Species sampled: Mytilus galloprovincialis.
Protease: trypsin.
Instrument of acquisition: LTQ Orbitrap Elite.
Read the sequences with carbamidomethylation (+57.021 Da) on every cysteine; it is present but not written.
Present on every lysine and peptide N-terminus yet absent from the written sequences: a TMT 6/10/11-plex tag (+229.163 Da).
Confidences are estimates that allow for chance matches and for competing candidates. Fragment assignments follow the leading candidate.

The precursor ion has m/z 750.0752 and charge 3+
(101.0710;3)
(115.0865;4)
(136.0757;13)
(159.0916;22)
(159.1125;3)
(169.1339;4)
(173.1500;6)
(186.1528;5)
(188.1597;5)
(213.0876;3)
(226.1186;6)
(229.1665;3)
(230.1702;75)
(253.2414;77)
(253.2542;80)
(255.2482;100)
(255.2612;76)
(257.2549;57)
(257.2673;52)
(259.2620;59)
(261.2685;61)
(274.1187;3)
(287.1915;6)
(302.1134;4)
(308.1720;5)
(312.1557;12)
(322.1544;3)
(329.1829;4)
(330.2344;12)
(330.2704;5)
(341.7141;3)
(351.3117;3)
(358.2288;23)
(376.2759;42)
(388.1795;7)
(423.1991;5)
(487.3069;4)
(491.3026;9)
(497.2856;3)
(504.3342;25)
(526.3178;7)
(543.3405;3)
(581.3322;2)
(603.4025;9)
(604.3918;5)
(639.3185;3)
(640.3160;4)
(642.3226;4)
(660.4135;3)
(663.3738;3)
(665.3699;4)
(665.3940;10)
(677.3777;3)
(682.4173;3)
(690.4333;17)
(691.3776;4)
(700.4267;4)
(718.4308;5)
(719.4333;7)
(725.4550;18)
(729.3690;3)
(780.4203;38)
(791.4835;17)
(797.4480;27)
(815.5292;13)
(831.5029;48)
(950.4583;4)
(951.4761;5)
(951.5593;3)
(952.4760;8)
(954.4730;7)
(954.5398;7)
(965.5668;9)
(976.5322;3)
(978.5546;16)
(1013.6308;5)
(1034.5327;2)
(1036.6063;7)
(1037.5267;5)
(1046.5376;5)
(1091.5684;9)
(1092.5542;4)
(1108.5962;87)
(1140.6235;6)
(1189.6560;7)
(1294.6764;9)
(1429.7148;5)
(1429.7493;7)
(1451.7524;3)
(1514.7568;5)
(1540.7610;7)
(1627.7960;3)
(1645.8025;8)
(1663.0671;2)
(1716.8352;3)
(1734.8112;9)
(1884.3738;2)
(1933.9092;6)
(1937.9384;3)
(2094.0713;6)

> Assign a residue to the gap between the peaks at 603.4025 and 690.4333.
Observed difference: 87.0308. Matching residue: serine (S). Residue mass: 87.0320.

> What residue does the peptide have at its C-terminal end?
Lysine (K)

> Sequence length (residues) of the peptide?
Residues: 16.

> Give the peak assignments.
376.2759 (y(1) +K) | 504.3342 (y(2) +Q) | 603.4025 (y(3) +V) | 690.4333 (y(4) +S) | 791.4835 (y(5) +T) | 954.5398 (y(6) +Y) | 1140.6235 (y(7) +W) | 287.1915 (b(1) +G) | 358.2288 (b(2) +A) | 526.3178 (b(4) +PA) | 682.4173 (b(5) +R) | 341.7141 (b(5)++) | 797.4480 (b(6) +D) | 497.2856 (b(8)++ +PV) | 1108.5962 (b(9) +D) | 1294.6764 (b(10) +W) | 729.3690 (b(11)++ +Y) | 1645.8025 (b(13) +TS) | 487.3069 (y(2)-NH3) | 665.3940 (b(5)-NH3) | 780.4203 (b(6)-NH3) | 976.5322 (b(8)-NH3) | 1091.5684 (b(9)-NH3) | 1540.7610 (b(12)-H2O) | 1627.7960 (b(13)-H2O) | 330.2344 (a(2)) | 312.1557 (internal DPV) | 101.0710 (immonium Q) | 136.0757 (immonium Y) | 159.0916 (immonium W) | 230.1702 (tag ion)

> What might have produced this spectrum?
GAPARDPVDWYTSVQK
Estimated confidence: firm, 99%